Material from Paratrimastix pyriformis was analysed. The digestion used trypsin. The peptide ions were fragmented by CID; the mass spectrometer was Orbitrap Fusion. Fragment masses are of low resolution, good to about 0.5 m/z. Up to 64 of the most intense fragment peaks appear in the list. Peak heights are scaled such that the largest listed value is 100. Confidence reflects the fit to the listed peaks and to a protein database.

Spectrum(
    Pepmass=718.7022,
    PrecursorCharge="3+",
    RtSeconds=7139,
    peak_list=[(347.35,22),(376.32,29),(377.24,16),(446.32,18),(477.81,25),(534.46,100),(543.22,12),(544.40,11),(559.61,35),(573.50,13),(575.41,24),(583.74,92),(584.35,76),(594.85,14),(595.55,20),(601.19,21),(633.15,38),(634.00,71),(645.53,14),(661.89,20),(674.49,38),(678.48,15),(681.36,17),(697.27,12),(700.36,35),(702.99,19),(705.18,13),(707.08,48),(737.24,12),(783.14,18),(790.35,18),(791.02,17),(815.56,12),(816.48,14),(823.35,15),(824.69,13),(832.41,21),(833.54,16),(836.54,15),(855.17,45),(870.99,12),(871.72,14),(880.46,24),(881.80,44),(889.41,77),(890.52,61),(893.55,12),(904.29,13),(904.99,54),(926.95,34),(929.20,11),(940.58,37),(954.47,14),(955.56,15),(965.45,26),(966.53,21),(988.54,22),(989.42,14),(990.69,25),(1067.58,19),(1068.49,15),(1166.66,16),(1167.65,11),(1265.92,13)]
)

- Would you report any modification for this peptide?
  Yes, specifically a TMT 6/10/11-plex tag on the N-terminus.

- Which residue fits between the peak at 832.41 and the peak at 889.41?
  gap=57.00; residue=glycine (G); residue mass=57.02

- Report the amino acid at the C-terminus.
  Arginine, written R.

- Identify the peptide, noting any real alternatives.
  (+229.16)-ANYNMMLVVGQEEVATR
Match probability: 0.99

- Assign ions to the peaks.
  347.35 (y3+), 446.32 (y4+), 575.41 (y5+), 583.74 (b8++), 601.19 (y11++), 633.15 (b9++), 661.89 (b10++), 674.49 (b4-H2O+), 790.35 (b12++), 823.35 (b5+), 832.41 (y7+), 855.17 (b13++), 889.41 (y8+), 954.47 (b6+), 988.54 (y9+), 989.42 (y9+ 13C), 990.69 (b16++), 1067.58 (b7+), 1068.49 (b7+ 13C), 1166.66 (b8+), 1167.65 (b8+ 13C)

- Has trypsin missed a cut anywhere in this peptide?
  None.

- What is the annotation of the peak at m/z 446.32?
  The signal at m/z 446.32 corresponds to y4+, namely the last 4 residues (VATR), charge 1+.

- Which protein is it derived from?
  threonine--tRNA ligase (PAPYR_30, A0ABQ8UUP6), residues 666 to 682.